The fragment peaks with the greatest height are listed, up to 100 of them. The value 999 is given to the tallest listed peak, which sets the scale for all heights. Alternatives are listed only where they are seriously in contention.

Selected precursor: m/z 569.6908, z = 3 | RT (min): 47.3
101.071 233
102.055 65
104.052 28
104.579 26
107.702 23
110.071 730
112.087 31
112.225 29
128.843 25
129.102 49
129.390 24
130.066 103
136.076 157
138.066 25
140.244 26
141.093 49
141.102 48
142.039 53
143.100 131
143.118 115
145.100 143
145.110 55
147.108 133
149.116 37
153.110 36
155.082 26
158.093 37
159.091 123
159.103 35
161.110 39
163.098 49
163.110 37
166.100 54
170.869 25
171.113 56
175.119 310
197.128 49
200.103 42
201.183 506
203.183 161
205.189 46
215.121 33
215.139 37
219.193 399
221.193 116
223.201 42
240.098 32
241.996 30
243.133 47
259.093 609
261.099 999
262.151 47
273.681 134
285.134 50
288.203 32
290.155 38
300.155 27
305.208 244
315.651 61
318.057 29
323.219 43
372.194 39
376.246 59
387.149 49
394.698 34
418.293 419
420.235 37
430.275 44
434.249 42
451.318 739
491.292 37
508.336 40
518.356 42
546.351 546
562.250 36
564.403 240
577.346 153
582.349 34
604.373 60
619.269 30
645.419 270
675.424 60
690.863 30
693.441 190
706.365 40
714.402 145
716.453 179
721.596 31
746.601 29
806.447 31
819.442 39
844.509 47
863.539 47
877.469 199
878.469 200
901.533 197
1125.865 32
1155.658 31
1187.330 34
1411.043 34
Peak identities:
y1 +K(+304.21)	451.318
y2 +L	564.403
y3 +E	693.441
y5 +GL	863.539
b1 +(+304.21)-L	418.293
b2 +Q	546.351
b3 +V	645.419
b4 +A	716.453
b5 +Q	844.509
b6 +G	901.533
y3-H2O	675.424
a2	518.356
internal-GLE	300.155
imm Q	101.071
imm E	102.055
cleaved tag	305.208
Interpretation: (+304.21)-LQVAQGLELK(+304.21)
Confidence in the match: 99%
Not ruled out: none in contention
Modifications: an iTRAQ 8-plex tag on the N-terminus and an iTRAQ 8-plex tag on K10
Calculated monoisotopic mass: 1706.0552 Da
Precursor error: -2.7 ppm
Source protein: Uncharacterized protein (PCOR1329_LOCUS63882, A0ABN9W7Z2)
Residues: 401-410
Precursor neutral mass: 1706.051 Da
Order not fixed by the main ion series: none

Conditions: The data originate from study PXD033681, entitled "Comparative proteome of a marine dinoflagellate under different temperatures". Taxonomy: Prorocentrum donghaiense. Experimental condition: material: cells; medium: K medium in filtered seawater (30 psu); itraq mix: 19, 22, 25 and 28 °C, two biological replicates each. The proteins had been digested by trypsin. Spectra were acquired by HCD fragmentation; the instrument was Q Exactive.